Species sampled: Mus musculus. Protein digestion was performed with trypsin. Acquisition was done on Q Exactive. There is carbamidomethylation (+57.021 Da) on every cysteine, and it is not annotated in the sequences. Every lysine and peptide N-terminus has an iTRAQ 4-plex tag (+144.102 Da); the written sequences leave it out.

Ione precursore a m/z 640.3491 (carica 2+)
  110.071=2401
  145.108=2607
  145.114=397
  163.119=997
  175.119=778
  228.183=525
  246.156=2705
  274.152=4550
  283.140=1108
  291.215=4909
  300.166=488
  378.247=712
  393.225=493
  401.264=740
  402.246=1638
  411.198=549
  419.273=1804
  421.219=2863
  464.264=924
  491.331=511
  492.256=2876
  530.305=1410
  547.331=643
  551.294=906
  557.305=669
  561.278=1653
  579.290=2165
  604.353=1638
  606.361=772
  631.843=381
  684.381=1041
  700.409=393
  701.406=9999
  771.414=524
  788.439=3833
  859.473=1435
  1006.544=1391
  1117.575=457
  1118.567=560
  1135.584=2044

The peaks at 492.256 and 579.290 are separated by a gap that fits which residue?
The distance between the peaks is 87.034, which fits the residue mass of serine (S), 87.032.

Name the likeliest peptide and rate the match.
EFASPGQQK - 0.99

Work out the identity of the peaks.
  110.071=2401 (?)
  145.108=2607 (intact tag)
  145.114=397 (?)
  163.119=997 (?)
  175.119=778 (?)
  228.183=525 (?)
  246.156=2705 (a1)
  274.152=4550 (b1)
  283.140=1108 (internal PGQ)
  291.215=4909 (y1)
  300.166=488 (?)
  378.247=712 (?)
  393.225=493 (a2)
  401.264=740 (y2-H2O)
  402.246=1638 (y2-NH3)
  411.198=549 (internal PGQQ)
  419.273=1804 (y2)
  421.219=2863 (b2)
  464.264=924 (a3)
  491.331=511 (?)
  492.256=2876 (b3)
  530.305=1410 (y3-NH3)
  547.331=643 (y3)
  551.294=906 (a4)
  557.305=669 (?)
  561.278=1653 (b4-H2O)
  579.290=2165 (b4)
  604.353=1638 (y4)
  606.361=772 (?)
  631.843=381 (?)
  684.381=1041 (y5-NH3)
  700.409=393 (?)
  701.406=9999 (y5)
  771.414=524 (y6-NH3)
  788.439=3833 (y6)
  859.473=1435 (y7)
  1006.544=1391 (y8)
  1117.575=457 (?)
  1118.567=560 (?)
  1135.584=2044 (?)

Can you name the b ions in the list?
b1, b2, b3 and b4.